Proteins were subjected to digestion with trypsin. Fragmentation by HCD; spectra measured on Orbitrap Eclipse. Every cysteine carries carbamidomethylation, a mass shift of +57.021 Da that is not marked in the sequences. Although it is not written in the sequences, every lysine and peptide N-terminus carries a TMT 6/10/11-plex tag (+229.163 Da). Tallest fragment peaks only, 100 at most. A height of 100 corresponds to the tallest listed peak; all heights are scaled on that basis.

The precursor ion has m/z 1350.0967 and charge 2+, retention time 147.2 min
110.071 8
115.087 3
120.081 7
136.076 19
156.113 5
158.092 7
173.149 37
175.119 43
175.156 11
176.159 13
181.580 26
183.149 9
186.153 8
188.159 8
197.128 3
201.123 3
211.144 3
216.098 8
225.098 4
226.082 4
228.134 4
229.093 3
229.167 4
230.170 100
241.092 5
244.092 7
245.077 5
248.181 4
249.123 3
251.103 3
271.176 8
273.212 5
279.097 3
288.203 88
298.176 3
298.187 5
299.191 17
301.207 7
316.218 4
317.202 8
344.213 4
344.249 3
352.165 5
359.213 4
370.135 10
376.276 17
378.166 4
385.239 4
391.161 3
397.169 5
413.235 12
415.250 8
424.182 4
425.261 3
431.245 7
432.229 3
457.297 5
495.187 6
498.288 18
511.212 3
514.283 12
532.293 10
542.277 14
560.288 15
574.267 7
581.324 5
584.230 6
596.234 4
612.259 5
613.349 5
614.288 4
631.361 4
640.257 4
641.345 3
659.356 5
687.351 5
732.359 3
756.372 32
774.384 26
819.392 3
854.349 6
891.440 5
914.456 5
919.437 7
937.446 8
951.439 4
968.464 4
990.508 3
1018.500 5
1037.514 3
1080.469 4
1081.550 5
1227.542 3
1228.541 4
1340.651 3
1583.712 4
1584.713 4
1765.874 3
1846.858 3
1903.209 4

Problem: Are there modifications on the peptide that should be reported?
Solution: Yes, list phosphorylation on S1.

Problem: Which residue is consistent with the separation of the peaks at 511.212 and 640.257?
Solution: Between the peaks lies a gap of 129.045, matching glutamate (E), for which the residue mass is 129.043.

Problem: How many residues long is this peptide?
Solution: 20 residues long.

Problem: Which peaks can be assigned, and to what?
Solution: y1 +R at 175.119; y2 +I at 288.203; y6 at 732.359; y7 +S at 819.392; y9 +TC at 1080.469; y10 +F at 1227.542; y13 +LNE at 1583.712; b1 +S[Phospho] at 397.169; b2 +N at 511.212; b3 +E at 640.257; b5 +VD at 854.349; y1-NH3 at 158.092; y2-NH3 at 271.176; y5-NH3 at 614.288; b2-H3PO4 at 413.235; b3-H3PO4 at 542.277; b4-H3PO4 at 641.345; b5-H3PO4 at 756.372; b6-H3PO4 at 919.437; b7-H3PO4 at 1018.500; a3 at 612.259; internal-VDY at 378.166; internal-NEF at 391.161; imm(F) at 120.081; imm(Y) at 136.076; tag ion at 230.170; y10+i at 1228.541; y13+i at 1584.713

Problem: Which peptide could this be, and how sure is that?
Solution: S[Phospho]NEVDYVLNEFTCSTNNDIR - 99%